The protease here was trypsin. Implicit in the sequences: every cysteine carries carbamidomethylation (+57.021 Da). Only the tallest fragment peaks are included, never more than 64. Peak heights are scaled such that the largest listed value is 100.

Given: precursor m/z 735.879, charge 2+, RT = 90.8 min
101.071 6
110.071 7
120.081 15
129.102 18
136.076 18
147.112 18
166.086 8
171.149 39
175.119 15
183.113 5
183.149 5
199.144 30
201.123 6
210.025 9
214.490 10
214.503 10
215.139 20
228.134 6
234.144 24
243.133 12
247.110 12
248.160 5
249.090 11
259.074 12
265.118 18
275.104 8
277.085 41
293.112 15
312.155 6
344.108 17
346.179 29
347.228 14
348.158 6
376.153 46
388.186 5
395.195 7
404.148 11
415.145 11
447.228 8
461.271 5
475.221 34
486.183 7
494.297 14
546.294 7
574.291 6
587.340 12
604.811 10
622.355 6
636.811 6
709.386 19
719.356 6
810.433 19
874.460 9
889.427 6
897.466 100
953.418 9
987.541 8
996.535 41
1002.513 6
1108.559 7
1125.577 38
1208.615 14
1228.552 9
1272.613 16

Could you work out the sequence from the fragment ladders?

In neutral form, the 2+ precursor at m/z 735.879 has a mass of 1469.743 Da.

Start at 19.018 (water plus a proton) and follow the y series from the C-terminus:
y1 147.112: +128.094 = K
y2 234.144: +87.032 = S
y3 347.228: +113.084 = L/I
y4 494.297: +147.069 = F
y5 622.355: +128.058 = Q
y6 709.386: +87.031 = S
y7 810.433: +101.047 = T
y8 897.466: +87.033 = S
y9 996.535: +99.069 = V
y10 1125.577: +129.042 = E
y11 1272.613: +147.036 = M(+15.99)
Delta mass, final y ion to intact peptide (MH+): 198.14 = possibly V + V

b fragments, read from the N-terminus, starting with one proton (1.007):
b2 199.144: +198.137 = possibly V + V
b3 346.179: +147.035 = M(+15.99)
b4 475.221: +129.042 = E
b5 574.291: +99.070 = V

Combined: <198.137>M[Oxidation]EVSTSQFLSK. These steps give only the mass of each gap. Each L may be isoleucine.

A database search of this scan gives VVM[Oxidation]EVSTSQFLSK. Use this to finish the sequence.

Gap 198.137 -> VV (198.137)
Whole peptide: calculated 1469.744 Da, measured 1469.743.

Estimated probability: 99%
Peak identities:
Imm-Q: 101.071
Imm-F: 120.081
y1-H2O: 129.102
y1: 147.112
a2: 171.149
int(LS-H2O): 183.113
b2: 199.144
int(LS): 201.123
y2: 234.144
int(VM[Oxidation]): 247.110
int(M[Oxidation]E-CO): 249.090
int(M[Oxidation]E-H2O): 259.074
int(M[Oxidation]E): 277.085
b3: 346.179
y3: 347.228
int(VM[Oxidation]E): 376.153
a4: 447.228
b4: 475.221
y4: 494.297
a5: 546.294
b5: 574.291
y11-CH4SO++: 604.811
y5: 622.355
y11++: 636.811
y6: 709.386
y7: 810.433
y8: 897.466
y9: 996.535
y10-NH3: 1108.559
y10: 1125.577
y11-CH4SO: 1208.615
y11: 1272.613